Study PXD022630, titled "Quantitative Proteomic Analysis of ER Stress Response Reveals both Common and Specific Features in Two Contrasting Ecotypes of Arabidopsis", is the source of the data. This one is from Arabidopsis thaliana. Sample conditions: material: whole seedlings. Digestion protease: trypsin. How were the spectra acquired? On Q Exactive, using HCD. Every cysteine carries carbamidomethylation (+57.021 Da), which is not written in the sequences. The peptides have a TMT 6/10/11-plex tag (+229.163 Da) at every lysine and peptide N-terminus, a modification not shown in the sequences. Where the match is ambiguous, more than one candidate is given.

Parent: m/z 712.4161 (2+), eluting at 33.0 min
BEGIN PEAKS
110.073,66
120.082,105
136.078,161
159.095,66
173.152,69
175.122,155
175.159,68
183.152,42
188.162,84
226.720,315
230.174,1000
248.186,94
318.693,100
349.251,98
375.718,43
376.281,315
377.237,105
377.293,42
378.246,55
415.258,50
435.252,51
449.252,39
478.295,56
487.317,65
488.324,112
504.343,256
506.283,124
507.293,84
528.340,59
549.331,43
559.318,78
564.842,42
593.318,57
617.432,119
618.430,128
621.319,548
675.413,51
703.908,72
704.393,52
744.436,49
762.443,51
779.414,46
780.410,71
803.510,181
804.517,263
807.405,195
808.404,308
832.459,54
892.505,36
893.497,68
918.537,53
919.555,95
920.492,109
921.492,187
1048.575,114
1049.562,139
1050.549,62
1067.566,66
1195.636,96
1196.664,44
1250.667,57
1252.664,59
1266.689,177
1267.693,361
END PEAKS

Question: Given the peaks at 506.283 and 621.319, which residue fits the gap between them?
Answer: The residue mass of aspartate (D) is 115.027, which matches the gap of 115.036.

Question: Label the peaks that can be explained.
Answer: imm F 120.082, imm W 159.095, whole tag 230.174, a1 349.251, y1 376.281, b1 377.237, b1 13C 378.246, a2 478.295, y2-17 487.317, y2 504.343, b2 506.283, b2 13C 507.293, a3 593.318, y3 617.432, b3 621.319, precursor-17(2+) 703.908, a4 779.414, y4 803.510, b4 807.405, y5 918.537, b5 920.492

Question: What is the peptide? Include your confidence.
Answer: FEDWIQK - secure

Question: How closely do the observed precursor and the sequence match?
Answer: The deviation from the calculated m/z of 712.4029 is +18.5 ppm.